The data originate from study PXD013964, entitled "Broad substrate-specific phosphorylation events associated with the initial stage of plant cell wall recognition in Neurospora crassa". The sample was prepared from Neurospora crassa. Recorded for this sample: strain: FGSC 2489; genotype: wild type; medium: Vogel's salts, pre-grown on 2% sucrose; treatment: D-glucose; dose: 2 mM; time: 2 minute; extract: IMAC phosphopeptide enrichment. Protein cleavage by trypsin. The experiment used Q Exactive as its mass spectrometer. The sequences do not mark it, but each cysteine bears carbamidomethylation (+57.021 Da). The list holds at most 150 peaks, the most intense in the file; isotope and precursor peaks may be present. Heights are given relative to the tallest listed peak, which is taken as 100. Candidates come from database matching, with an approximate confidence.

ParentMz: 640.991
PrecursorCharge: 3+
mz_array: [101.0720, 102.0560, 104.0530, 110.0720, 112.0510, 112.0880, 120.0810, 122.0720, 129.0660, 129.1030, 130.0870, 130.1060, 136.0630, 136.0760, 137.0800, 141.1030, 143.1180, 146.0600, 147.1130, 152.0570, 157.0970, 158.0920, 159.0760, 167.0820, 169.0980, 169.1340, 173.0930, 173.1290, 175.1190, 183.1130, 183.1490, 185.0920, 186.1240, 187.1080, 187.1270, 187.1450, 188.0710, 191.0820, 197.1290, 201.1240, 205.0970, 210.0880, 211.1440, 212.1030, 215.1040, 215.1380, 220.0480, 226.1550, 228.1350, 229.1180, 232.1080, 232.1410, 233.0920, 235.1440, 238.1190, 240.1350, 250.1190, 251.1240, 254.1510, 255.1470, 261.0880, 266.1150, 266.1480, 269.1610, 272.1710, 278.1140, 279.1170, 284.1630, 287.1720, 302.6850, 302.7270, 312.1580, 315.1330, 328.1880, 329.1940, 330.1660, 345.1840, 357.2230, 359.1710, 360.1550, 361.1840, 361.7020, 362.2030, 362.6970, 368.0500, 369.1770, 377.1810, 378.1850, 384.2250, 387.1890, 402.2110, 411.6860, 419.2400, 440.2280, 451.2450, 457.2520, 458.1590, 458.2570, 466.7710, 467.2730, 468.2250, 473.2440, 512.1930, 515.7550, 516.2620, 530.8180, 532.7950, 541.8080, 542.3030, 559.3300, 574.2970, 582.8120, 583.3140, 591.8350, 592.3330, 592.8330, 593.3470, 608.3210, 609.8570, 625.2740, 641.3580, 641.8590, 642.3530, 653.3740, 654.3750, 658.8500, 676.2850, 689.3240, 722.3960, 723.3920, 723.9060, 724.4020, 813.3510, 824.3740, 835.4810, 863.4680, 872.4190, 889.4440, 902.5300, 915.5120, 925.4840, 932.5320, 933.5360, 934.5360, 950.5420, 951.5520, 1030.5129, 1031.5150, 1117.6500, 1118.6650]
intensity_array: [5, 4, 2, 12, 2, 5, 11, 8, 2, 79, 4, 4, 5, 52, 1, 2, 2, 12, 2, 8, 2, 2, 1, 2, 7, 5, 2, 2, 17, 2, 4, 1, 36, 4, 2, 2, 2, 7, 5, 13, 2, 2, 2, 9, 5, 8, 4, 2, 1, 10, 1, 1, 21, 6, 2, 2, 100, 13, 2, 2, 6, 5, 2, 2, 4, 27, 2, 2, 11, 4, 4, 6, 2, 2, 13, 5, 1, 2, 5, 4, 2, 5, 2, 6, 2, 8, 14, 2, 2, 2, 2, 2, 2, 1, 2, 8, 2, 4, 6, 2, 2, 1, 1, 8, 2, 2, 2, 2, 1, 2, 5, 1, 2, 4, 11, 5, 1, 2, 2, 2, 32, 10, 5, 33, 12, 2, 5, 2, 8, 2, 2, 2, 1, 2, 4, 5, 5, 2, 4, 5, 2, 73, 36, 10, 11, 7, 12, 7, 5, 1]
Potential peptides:
1. NYVDLTGKPLS[Phospho]PVQGPR - 0.99
Modifications: phosphorylation on S11; Theoretical neutral mass: 1919.9506 Da; Intensity explained: 61%; Cleavages seen: 10 of 16; Source protein: Enhancer of polycomb-like protein 1 (epl-1, Q7S747); Order not shown by the fragments: N1-Y2, D4-L5, G7-K8, P9-S11, P12-V13
Interpreted peaks: Imm-Q (101.0720), Imm-R-NH3 (112.0880), Imm-Y (136.0760), Imm-Y iso1 (137.0800), y(1)-NH3 (158.0920), internal TG (159.0760), internal PV-CO (169.1340), y(1) (175.1190), internal PL-CO (183.1490), internal GK (186.1240), internal VD-CO (187.1080), internal GK iso1 (187.1270), internal LT-CO (187.1450), internal PV (197.1290), internal DL-CO (201.1240), internal PL (211.1440), internal VD (215.1040), internal LT (215.1380), internal KP (226.1550), internal VQ (228.1350), internal DL (229.1180), a(2) (250.1190), a(2) iso1 (251.1240), y(2)-NH3 (255.1470), b(2)-NH3 (261.0880), internal TGK-H2O (269.1610), y(2) (272.1710), b(2) (278.1140), b(2) iso1 (279.1170), internal TGK (287.1720), internal DLT-H2O (312.1580), internal VDL (328.1880), y(3) (329.1940), internal DLT (330.1660), b(3)-H2O (359.1710), b(3)-NH3 (360.1550), y(7)-H3PO4(2+) (361.7020), y(7)-H3PO4(2+) iso1 (362.2030), b(3) (377.1810), b(3) iso1 (378.1850), internal TGKP (384.2250), internal DLTG (387.1890), y(4)-NH3 (440.2280), y(4) (457.2520), y(4) iso1 (458.2570), y(9)-H3PO4(2+) (466.7710), y(9)-H3PO4(2+) iso1 (467.2730), y(9)(2+) (515.7550), y(10)-H3PO4(2+) (530.8180), b(10)-H2O(2+) (542.3030), y(11)-H3PO4(2+) (559.3300), y(11)(2+) (608.3210), y(12)-H3PO4(2+) (609.8570), y(6) (653.3740), y(6) iso1 (654.3750), y(12)(2+) (658.8500), b(6)-NH3 (689.3240), y(7)-H3PO4 (722.3960), y(14)-H3PO4(2+) (723.9060), y(14)-H3PO4(2+) iso1 (724.4020), y(8)-H3PO4 (835.4810), y(9)-H3PO4 (932.5320), y(9)-H3PO4 iso1 (933.5360), y(9)-H3PO4 iso2 (934.5360), y(9) (1030.5129), y(9) iso1 (1031.5150), y(11)-H3PO4 (1117.6500)